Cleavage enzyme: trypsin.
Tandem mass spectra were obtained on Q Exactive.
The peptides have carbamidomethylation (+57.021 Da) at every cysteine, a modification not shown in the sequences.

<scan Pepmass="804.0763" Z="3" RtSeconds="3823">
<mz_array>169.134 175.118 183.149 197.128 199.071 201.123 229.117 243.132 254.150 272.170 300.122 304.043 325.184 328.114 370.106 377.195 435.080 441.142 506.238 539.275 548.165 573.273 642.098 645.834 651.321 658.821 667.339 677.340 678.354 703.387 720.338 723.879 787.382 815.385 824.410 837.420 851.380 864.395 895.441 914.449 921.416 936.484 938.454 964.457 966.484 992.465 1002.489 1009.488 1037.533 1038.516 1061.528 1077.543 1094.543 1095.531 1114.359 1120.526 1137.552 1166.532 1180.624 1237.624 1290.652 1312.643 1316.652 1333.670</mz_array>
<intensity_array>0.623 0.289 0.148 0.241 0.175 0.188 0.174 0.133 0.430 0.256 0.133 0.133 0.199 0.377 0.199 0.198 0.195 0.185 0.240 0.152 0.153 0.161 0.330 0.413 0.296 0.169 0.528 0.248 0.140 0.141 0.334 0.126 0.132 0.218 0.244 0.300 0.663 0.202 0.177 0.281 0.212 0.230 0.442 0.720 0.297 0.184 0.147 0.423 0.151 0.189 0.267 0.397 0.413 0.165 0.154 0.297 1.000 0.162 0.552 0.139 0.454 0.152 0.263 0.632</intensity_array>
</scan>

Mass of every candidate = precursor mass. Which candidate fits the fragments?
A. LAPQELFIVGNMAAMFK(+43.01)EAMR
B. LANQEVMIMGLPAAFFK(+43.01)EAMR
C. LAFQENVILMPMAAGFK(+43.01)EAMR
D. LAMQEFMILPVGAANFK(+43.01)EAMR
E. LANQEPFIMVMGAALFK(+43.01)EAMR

D, that is, LAMQEFMILPVGAANFK(+43.01)EAMR. Matching the b and y ions to the spectrum gives 7 for A, 5 for B, 5 for C, 16 for D and 5 for E.

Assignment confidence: 0.90
Fragment matches: 169.134 internal-PV-28, 175.118 y1, 197.128 internal-PV, 254.150 internal-PVG, 325.184 internal-PVGA, 377.195 y3, 506.238 y4, 573.273 b5, 658.821 y12-17^2, 667.339 y12^2, 677.340 y5, 720.338 b6, 723.879 y13^2, 824.410 y6, 837.420 y15-17^2, 851.380 b7, 921.416 y7-17, 938.454 y7, 964.457 b8, 992.465 y8-17, 1009.488 y8, 1077.543 b9, 1120.526 y10-17, 1137.552 y10, 1316.652 y12-17, 1333.670 y12